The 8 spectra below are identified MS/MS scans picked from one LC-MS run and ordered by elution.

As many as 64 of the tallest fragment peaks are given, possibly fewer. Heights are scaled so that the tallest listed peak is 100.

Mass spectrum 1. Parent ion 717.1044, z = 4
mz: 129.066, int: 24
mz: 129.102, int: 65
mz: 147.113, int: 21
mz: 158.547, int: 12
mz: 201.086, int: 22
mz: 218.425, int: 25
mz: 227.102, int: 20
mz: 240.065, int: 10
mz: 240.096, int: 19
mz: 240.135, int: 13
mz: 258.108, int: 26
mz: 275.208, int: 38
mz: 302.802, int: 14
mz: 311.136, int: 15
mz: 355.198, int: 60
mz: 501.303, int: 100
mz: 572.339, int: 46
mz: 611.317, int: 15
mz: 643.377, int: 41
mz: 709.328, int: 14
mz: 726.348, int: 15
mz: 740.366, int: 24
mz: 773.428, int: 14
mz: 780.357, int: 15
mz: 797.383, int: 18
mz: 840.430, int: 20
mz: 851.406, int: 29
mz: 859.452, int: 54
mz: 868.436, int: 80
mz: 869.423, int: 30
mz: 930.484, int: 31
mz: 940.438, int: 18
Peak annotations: 129.102 [y1-H2O], 147.113 [y1], 201.086 [int(AE)], 227.102 [int(PE)], 240.096 [int(QE-H2O)], 240.135 [int(AAP)], 258.108 [int(QE)], 275.208 [y2], 355.198 [int(PEK)], 501.303 [y4], 572.339 [y5], 611.317 [b12^2], 643.377 [y6], 709.328 [b7-NH3], 726.348 [b7], 780.357 [b8-NH3], 797.383 [b8], 840.430 [a9], 851.406 [b9-NH3], 859.452 [y8], 868.436 [b9], 930.484 [y9]
Assignment: QGSRPAEAAPKQEQEAEQASEAAPEKK
Assignment confidence: 0.90
Lower-ranked matches: none found
Mass error: -0.5 ppm
Backbone bonds with an ion: 11 of 26
Measured neutral mass: 2864.388 Da

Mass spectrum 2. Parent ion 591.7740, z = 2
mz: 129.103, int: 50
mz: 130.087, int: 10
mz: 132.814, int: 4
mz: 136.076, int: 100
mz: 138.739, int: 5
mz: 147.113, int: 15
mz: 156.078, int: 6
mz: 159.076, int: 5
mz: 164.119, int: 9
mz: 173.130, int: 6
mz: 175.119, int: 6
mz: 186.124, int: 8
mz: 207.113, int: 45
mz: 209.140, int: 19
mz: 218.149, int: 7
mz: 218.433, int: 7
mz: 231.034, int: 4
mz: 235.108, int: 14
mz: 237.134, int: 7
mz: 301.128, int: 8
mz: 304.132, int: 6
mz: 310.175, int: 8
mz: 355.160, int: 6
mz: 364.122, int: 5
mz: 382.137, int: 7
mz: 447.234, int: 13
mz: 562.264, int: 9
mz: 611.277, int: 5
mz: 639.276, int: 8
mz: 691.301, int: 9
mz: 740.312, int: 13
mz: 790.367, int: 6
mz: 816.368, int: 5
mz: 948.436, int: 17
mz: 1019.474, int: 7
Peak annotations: 129.103 [y1-H2O], 130.087 [y1-NH3], 136.076 [imm Y], 147.113 [y1], 159.076 [int(AS)], 207.113 [a2], 235.108 [b2], 301.128 [int(HY)], 304.132 [b3-H2O], 310.175 [y2], 364.122 [int(EDH-H2O)], 382.137 [int(EDH)], 447.234 [y3], 562.264 [y4], 691.301 [y5], 790.367 [y6], 948.436 [y8], 1019.474 [y9]
Assignment: YASAVEDHYK
Assignment confidence: 0.99
Lower-ranked matches: none found
Mass error: -1.6 ppm
Backbone bonds with an ion: 8 of 9
Measured neutral mass: 1181.533 Da

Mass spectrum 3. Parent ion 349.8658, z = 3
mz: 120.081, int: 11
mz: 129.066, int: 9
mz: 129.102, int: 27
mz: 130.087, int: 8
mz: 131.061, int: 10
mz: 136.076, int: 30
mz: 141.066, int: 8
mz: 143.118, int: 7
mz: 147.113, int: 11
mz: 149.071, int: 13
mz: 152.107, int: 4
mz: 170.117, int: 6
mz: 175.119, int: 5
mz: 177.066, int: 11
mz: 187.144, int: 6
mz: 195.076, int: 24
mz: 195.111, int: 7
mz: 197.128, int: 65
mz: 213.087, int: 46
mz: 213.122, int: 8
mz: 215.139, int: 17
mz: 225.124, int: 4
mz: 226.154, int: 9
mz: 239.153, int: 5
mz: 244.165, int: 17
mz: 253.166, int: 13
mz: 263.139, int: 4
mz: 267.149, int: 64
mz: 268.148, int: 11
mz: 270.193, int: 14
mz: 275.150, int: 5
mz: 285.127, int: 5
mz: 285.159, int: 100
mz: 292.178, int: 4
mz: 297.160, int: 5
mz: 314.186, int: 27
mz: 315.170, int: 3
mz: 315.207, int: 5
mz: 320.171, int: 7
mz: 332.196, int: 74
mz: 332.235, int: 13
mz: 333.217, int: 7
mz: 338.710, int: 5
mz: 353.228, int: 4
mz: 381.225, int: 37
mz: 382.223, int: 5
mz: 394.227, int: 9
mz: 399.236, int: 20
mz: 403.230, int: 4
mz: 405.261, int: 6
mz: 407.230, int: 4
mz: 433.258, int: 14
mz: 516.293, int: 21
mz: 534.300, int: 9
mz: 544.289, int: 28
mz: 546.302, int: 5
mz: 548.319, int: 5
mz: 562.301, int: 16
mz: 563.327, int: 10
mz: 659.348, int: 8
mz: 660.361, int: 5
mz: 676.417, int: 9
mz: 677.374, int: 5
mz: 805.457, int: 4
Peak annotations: 129.102 [y1-H2O], 130.087 [y1-NH3], 136.076 [imm Y], 147.113 [y1], 215.139 [a2], 225.124 [b2-H2O], 226.154 [y2-H2O], 244.165 [y2], 338.710 [y5^2], 394.227 [y6-H2O^2], 403.230 [y6^2], 407.230 [y3], 546.302 [y4-NH3], 563.327 [y4], 676.417 [y5], 805.457 [y6]
Assignment: ELELRYPK
Assignment confidence: 0.90
Lower-ranked matches: none found
Mass error: -0.5 ppm
Backbone bonds with an ion: 6 of 7
Measured neutral mass: 1046.576 Da

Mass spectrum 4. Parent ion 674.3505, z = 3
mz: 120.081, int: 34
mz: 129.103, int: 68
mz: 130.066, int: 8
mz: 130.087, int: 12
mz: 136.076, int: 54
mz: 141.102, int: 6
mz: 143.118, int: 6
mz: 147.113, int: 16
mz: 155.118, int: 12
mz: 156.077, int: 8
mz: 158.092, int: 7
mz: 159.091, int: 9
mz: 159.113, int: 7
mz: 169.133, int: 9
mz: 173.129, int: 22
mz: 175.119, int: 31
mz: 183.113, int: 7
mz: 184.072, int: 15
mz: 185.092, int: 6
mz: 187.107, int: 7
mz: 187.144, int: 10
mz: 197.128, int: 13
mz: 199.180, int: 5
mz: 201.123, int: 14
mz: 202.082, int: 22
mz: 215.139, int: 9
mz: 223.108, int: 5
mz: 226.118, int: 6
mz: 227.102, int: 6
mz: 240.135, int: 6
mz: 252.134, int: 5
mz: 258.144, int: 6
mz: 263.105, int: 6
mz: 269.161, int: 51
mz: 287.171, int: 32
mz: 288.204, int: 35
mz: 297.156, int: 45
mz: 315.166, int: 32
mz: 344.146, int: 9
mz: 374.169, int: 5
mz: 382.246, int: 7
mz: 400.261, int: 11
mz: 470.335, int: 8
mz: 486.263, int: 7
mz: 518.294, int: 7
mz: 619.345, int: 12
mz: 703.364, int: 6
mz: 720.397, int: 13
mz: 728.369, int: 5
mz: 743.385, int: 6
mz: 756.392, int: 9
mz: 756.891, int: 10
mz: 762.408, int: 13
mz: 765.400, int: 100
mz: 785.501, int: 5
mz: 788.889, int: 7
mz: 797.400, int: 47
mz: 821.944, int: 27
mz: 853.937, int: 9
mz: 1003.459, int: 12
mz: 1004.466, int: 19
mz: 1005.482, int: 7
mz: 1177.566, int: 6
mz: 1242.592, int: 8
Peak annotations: 158.092 [y1-NH3], 175.119 [y1], 184.072 [b3-H2O], 202.082 [b3], 240.135 [int(GSI-H2O)], 258.144 [int(GSI)], 287.171 [a4], 288.204 [y2], 297.156 [b4-H2O], 315.166 [b4], 518.294 [y4], 619.345 [y5], 703.364 [y6-NH3], 720.397 [y6], 765.400 [y14-CH4SO^2], 788.889 [y14-NH3^2], 797.400 [y14^2], 821.944 [y15-CH4SO^2], 853.937 [y15^2], 1177.566 [y11-CH4SO]
Assignment: GGSIIPVRSESAM(+15.99)TTTELR
Assignment confidence: 0.90
Lower-ranked matches: none found
Mass error: +1.9 ppm
Backbone bonds with an ion: 8 of 18
Measured neutral mass: 2020.030 Da

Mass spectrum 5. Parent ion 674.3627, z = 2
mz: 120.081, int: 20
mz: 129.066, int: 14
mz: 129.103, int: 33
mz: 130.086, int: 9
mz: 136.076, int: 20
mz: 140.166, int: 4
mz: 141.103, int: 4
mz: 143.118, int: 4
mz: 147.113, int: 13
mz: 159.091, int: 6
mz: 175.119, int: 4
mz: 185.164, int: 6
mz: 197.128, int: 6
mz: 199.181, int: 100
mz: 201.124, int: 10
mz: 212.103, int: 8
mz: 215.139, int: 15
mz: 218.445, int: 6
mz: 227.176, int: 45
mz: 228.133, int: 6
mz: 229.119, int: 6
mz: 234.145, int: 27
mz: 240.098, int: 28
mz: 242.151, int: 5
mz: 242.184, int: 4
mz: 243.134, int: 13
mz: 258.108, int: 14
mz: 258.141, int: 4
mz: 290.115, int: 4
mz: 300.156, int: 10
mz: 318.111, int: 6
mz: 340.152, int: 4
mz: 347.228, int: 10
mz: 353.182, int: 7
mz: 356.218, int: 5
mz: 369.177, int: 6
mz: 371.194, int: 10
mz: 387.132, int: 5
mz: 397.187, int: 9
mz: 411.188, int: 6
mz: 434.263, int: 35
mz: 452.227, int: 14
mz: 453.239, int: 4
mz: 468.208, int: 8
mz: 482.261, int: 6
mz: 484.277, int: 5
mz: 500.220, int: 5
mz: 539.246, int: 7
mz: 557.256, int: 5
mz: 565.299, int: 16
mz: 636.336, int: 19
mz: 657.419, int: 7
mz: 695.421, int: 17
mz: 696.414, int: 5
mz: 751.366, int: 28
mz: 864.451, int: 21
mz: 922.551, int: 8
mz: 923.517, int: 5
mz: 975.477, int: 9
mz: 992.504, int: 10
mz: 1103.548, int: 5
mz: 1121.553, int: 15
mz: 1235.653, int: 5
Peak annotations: 129.103 [y1-H2O], 130.086 [y1-NH3], 147.113 [y1], 199.181 [a2], 201.124 [int(SL)], 215.139 [int(LE-CO)], 227.176 [b2], 229.119 [int(LD)], 234.145 [y2], 240.098 [int(EQ-H2O)], 242.151 [int(QL)], 243.134 [int(LE)], 258.108 [int(EQ)], 290.115 [int(AMS)], 300.156 [int(LDA)], 318.111 [int(DAM)], 347.228 [y3], 353.182 [int(LEQ-H2O)], 356.218 [b3], 371.194 [int(LEQ)], 434.263 [y4], 484.277 [b4], 565.299 [y5], 636.336 [y6], 751.366 [y7], 864.451 [y8], 975.477 [y9-NH3], 992.504 [y9], 1103.548 [y10-H2O], 1121.553 [y10]
Assignment: ILEQLDAMSLSK
Assignment confidence: 0.99
Lower-ranked matches: none found
Mass error: -0.5 ppm
Backbone bonds with an ion: 10 of 11
Measured neutral mass: 1346.711 Da

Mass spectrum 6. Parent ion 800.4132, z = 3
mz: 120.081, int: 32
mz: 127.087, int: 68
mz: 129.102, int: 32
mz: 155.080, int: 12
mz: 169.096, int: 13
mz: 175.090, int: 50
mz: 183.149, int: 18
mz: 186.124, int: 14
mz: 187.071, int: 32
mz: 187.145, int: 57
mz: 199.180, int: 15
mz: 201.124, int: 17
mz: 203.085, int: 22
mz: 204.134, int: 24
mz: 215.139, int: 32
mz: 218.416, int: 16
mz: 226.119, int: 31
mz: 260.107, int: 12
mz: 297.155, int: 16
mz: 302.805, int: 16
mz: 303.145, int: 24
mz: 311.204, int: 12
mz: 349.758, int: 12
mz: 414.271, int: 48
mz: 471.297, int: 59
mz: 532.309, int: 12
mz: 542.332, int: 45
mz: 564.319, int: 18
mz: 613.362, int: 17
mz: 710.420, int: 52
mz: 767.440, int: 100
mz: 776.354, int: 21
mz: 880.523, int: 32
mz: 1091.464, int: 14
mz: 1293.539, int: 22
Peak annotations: 120.081 [imm F], 127.087 [int(GP-CO)], 129.102 [y1-H2O], 155.080 [int(GP)], 169.096 [int(PA)], 175.090 [a2], 186.124 [y2-H2O], 187.071 [int(GE)], 203.085 [b2], 204.134 [y2], 226.119 [int(GPA)], 260.107 [b3], 297.155 [int(GPAA)], 414.271 [y4], 471.297 [y5], 542.332 [y6], 613.362 [y7], 710.420 [y8], 767.440 [y9], 880.523 [y10], 1293.539 [b12]
Assignment: AMGEEFNDKGVDILLGPAAGPLGK
Assignment confidence: 0.90
Lower-ranked matches: none found
Mass error: -1.0 ppm
Backbone bonds with an ion: 11 of 23
Measured neutral mass: 2398.218 Da

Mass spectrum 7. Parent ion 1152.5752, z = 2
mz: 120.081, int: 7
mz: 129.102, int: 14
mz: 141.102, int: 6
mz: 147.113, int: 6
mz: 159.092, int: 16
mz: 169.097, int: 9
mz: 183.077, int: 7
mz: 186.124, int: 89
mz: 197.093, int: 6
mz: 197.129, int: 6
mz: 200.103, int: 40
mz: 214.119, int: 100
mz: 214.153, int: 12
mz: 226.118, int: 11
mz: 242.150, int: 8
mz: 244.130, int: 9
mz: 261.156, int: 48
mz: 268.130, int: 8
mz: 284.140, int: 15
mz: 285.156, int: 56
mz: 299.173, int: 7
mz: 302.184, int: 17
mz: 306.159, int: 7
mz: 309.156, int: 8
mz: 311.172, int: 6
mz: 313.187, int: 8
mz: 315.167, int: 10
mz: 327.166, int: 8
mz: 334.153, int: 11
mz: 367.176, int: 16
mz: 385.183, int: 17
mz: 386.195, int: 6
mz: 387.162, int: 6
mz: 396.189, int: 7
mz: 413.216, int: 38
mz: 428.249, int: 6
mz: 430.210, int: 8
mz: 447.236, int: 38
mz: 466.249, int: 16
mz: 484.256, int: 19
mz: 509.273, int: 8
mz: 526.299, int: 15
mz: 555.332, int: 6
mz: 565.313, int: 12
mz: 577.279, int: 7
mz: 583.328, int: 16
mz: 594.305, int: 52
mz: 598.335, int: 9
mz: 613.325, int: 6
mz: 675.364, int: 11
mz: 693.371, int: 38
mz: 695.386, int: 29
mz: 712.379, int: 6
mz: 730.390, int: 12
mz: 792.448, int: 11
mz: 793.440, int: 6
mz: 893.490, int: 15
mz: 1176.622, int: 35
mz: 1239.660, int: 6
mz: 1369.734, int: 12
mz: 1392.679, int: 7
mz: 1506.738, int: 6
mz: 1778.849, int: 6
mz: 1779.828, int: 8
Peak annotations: 120.081 [imm F], 129.102 [y1-H2O], 147.113 [y1], 159.092 [imm W], 186.124 [a2], 197.093 [b2-NH3], 200.103 [int(AQ)], 214.119 [b2], 214.153 [int(QI-CO)], 242.150 [int(QI)], 244.130 [y2-NH3], 261.156 [y2], 268.130 [b3-NH3], 284.140 [int(PW)], 285.156 [b3], 299.173 [int(VAQ)], 306.159 [int(FW-CO)], 313.187 [int(AQI)], 334.153 [int(FW)], 387.162 [int(SGQN)], 396.189 [b4-NH3], 413.216 [b4], 430.210 [y3-NH3], 447.236 [y3], 484.256 [int(PWTV)], 509.273 [b5-NH3], 526.299 [b5], 577.279 [y4-NH3], 583.328 [int(PWTVV)], 594.305 [y4], 613.325 [b6], 693.371 [y5], 730.390 [int(PWTVVF)], 792.448 [y6], 893.490 [y7], 1176.622 [y9], 1506.738 [y12], 1778.849 [y15]
Assignment: NVAQISGQNSEPWTVVFWNK
Assignment confidence: 0.99
Lower-ranked matches: none found
Mass error: +1.0 ppm
Backbone bonds with an ion: 14 of 19
Measured neutral mass: 2303.136 Da

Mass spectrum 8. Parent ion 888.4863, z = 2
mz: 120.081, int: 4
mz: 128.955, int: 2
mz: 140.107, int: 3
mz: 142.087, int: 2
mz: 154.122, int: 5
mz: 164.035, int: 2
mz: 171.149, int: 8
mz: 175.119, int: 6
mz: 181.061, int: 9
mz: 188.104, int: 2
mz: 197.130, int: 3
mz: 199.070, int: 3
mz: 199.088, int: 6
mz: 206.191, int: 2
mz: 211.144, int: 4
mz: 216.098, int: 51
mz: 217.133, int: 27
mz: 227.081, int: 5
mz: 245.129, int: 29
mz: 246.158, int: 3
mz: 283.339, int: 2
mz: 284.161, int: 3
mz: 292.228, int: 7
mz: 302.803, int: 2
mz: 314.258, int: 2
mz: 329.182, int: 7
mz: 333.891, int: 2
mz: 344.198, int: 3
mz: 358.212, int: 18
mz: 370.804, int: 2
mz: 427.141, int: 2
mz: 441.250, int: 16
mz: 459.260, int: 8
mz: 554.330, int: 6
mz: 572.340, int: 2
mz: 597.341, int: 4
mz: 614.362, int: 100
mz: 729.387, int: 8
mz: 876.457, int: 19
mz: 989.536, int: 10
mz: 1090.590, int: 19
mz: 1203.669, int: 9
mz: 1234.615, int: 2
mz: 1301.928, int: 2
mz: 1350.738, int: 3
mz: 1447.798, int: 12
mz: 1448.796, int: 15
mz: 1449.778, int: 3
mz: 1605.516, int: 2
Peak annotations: 120.081 [imm F], 175.119 [y1], 188.104 [a2], 199.070 [b2-NH3], 211.144 [int(LP)], 216.098 [b2], 217.133 [int(PF-CO)], 245.129 [int(PF)], 246.158 [y2], 329.182 [b3], 358.212 [int(LPF)], 459.260 [int(PFLT)], 597.341 [y6-NH3], 614.362 [y6], 729.387 [y7], 876.457 [y8], 989.536 [y9], 1090.590 [y10], 1203.669 [y11], 1350.738 [y12], 1447.798 [y13], 1448.796 [y13 iso1]
Assignment: SQLPFLTIFDPASLAR
Assignment confidence: 0.99
Lower-ranked matches: none found
Mass error: -2.1 ppm
Backbone bonds with an ion: 11 of 15
Measured neutral mass: 1774.958 Da

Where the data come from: Digestion enzyme: trypsin. Instrument: Q Exactive HF.